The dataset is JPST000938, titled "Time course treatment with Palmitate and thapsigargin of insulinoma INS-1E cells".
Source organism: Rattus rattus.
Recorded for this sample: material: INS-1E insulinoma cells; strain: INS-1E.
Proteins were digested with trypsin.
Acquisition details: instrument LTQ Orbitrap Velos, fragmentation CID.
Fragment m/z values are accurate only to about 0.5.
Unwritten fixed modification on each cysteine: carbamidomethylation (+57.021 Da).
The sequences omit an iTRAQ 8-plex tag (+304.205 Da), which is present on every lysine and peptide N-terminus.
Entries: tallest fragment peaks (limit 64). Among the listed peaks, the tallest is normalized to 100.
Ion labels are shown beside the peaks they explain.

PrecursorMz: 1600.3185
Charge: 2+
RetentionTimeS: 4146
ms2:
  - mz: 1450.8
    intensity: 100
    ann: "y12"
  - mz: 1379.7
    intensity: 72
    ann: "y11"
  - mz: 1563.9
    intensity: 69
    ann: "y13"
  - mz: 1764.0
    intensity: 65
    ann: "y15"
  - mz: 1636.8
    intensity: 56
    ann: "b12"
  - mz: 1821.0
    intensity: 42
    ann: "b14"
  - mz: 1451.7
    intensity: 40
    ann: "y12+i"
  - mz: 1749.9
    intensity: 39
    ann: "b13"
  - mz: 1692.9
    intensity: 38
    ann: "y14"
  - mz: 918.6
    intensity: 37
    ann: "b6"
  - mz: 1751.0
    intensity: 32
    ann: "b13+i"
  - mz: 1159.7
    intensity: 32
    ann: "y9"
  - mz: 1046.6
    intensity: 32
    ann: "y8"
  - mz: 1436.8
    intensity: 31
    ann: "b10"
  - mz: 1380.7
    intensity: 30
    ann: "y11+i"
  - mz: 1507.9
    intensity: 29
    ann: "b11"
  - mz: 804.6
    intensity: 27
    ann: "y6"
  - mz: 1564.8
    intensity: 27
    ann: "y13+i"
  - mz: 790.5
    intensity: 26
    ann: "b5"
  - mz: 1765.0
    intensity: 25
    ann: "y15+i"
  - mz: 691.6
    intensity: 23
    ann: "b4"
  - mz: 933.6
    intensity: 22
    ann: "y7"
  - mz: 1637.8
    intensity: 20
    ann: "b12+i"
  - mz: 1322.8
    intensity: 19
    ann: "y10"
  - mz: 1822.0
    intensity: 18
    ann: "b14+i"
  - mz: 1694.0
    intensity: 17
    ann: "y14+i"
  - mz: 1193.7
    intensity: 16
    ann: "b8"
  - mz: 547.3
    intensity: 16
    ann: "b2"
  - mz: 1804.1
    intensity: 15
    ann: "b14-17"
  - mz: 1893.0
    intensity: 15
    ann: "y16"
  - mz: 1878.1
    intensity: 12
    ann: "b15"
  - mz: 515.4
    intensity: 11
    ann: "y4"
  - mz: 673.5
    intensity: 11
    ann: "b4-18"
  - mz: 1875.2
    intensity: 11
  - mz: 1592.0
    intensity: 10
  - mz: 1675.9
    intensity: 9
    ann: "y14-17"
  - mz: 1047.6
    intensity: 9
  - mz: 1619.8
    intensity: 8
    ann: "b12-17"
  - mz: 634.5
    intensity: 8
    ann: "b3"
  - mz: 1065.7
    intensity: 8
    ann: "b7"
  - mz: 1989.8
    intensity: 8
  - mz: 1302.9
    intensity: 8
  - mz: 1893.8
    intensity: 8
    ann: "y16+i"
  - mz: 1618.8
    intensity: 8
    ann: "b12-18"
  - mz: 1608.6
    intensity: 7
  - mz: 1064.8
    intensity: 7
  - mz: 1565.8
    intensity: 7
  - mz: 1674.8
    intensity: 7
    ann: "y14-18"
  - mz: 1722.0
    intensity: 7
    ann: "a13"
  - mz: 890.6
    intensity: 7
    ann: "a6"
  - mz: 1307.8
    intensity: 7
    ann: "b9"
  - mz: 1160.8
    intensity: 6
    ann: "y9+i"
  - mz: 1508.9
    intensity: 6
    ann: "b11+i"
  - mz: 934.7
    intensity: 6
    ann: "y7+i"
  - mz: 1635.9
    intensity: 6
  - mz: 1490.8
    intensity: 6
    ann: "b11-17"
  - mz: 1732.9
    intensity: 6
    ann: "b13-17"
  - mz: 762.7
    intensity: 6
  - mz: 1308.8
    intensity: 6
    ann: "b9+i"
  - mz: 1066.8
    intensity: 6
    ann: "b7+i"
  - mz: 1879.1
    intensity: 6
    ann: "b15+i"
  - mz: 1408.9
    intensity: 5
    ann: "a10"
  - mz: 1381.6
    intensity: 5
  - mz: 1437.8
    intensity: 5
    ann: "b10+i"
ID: LESGVQFQNEAEIAGYILECENLLR
Estimated probability: 99%
Molecular formula: C133[13C]7H223N36[15N]O46S; Calculated monoisotopic mass: 3198.6174 Da; Error: +1.6 ppm; Share of listed intensity explained: 93%; Backbone bonds with an ion: 19 of 24; From protein: Dystonin (Dst, A0A8I5ZQD4); Protein positions: 596-620; Residues whose order the peaks leave open: L1-E2, C20-E21, N22-R25